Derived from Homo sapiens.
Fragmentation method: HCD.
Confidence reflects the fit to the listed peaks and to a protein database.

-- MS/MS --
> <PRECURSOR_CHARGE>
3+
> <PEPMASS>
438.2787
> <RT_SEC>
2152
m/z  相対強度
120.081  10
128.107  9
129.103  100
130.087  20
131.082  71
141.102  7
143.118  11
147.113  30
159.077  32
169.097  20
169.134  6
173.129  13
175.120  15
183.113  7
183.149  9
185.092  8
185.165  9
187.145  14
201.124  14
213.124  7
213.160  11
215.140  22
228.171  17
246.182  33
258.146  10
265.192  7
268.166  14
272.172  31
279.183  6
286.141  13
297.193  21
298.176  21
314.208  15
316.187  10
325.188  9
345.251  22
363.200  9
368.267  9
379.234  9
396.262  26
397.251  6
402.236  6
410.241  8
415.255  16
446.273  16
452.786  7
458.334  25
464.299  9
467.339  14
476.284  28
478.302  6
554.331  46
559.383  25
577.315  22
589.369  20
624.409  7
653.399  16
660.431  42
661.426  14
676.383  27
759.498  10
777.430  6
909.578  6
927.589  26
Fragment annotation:
129.10: y1-H2O
130.09: y1-NH3
131.08: a2
141.10: internal PA-CO
147.11: y1
159.08: b2
169.10: internal PA
173.13: y3^2+
183.11: internal VT-H2O
185.17: internal LV-CO
187.15: internal TL-CO
201.12: internal VT
213.16: internal LV
215.14: internal TL
228.17: y2-H2O
246.18: y2
258.15: b3
268.17: internal PAV
297.19: internal KPA
298.18: internal TTL-H2O
314.21: internal TLV
316.19: internal TTL
345.25: y3
396.26: internal AVKP
415.26: internal VTTL
458.33: y4
464.30: y9^2+
476.28: b10-NH3^2+
554.33: b6
559.38: y5
653.40: b7
660.43: y6
759.50: y7
909.58: y9-H2O
927.59: y9
Shortlist:
* SAVKPAVTTLVVK | 0.99
Chemical formula: C60H109N15O17
Calculated mass: 1311.8126 Da
Error: +1.3 ppm
Protein: Host cell factor 1 (HCFC1, P51610)